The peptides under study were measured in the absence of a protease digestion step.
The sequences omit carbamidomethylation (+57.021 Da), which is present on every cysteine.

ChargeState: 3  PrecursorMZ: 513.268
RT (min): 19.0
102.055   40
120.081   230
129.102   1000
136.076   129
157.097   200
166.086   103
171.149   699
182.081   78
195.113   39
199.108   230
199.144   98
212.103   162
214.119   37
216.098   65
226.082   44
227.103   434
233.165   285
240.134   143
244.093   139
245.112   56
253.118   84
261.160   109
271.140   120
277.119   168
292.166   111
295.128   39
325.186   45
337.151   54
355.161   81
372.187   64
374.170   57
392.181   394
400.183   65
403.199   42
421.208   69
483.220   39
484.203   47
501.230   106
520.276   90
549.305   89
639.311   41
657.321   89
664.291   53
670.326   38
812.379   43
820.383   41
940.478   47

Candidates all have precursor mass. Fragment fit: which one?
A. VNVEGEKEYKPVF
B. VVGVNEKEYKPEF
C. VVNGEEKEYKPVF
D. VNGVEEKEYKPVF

Answer: B
Match counts for b and y ions: 3 for A, 8 for B, 4 for C and 4 for D.

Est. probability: 99%
Peak annotations: y1 +F = 166.086 | y2 +E = 295.128 | y3 +P = 392.181 | y4 +K = 520.276 | y6 +EY = 812.379 | y7 +K = 940.478 | y11++ = 670.326 | b2 +VV = 199.144 | y2-H2O = 277.119 | y3-H2O = 374.170 | a2 = 171.149 | internal GVN = 271.140 | internal NEK = 372.187 | internal GVNE = 400.183 | internal KEY-H2O = 403.199 | internal KEY = 421.208 | internal NEKE = 501.230 | internal KEYK = 549.305 | imm E = 102.055 | imm F = 120.081 | imm Y = 136.076